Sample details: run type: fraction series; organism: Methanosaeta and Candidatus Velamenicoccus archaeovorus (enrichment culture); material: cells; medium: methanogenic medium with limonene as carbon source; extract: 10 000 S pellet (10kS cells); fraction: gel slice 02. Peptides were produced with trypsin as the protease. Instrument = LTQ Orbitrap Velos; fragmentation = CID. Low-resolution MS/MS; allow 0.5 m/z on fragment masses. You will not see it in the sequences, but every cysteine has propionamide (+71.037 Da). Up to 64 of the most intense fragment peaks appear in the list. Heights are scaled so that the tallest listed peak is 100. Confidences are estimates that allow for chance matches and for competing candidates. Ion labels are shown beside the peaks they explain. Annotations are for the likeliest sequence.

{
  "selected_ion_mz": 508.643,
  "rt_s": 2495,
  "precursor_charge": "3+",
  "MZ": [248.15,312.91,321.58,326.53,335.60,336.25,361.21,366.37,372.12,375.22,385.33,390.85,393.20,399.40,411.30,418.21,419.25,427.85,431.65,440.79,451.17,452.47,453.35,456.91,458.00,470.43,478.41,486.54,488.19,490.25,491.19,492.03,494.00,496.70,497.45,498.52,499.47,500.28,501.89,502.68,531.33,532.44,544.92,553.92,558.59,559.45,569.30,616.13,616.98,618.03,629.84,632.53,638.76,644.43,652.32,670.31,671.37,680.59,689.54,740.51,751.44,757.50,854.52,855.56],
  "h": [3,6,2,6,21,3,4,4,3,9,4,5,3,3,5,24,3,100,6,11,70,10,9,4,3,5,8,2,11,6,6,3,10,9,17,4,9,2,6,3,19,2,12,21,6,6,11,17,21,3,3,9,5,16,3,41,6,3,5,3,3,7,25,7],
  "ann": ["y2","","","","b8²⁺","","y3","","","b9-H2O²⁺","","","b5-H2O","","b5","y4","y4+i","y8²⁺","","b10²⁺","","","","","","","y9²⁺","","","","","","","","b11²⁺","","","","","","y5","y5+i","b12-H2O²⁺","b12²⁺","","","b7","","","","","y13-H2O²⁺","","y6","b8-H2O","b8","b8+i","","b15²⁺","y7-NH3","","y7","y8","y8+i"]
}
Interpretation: GGKPASATPLLLGITK (prob. 0.99)
Modifications: none
Molecular formula: C69H122N18O20
Cleavages seen: 10 of 15
Measured neutral mass: 1522.907 Da